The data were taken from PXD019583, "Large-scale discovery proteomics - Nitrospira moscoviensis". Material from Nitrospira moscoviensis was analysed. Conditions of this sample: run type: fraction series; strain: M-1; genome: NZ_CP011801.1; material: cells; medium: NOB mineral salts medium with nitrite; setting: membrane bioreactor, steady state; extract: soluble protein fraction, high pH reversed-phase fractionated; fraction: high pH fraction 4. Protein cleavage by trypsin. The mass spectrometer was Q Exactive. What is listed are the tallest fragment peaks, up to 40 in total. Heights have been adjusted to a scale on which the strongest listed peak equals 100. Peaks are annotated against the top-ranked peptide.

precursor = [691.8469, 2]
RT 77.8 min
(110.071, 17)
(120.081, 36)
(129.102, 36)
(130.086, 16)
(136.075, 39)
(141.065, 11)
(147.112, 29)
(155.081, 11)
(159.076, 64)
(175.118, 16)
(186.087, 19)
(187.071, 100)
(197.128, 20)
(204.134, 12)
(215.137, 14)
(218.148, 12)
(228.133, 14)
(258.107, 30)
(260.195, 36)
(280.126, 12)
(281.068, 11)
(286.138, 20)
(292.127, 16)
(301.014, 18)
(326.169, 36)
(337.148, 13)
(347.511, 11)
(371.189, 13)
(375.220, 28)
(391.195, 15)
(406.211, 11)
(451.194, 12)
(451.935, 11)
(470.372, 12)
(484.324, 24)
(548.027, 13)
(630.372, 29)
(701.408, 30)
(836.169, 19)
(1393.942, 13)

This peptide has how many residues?
Peptide length = 13 residues.

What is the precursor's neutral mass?
The calculation (m/z − 1.00728) × 2 returns 1381.679 Da.

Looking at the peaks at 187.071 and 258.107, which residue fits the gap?
The spacing of 71.036 matches alanine (A), whose residue mass is 71.037.

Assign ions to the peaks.
y1 147.112, y2 260.195, y3 375.220, y6 630.372, y7 701.408, b2 187.071, b3 258.107, y1-H2O 129.102, y1-NH3 130.086, a2 159.076, internal AN 186.087, internal AGV 228.133, internal YAG 292.127, internal GVVD 371.189, internal YAGV 391.195, imm(F) 120.081, imm(Y) 136.075

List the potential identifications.
  DAANFYAGVVDLK (very strong, 99%)

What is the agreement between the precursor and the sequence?
Compared with the calculated m/z (691.8512), the error amounts to -6.2 ppm.

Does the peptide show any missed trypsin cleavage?
No, none.

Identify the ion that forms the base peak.
m/z 187.071 is identified as b2, representing the first 2 residues (DA), charge 1+.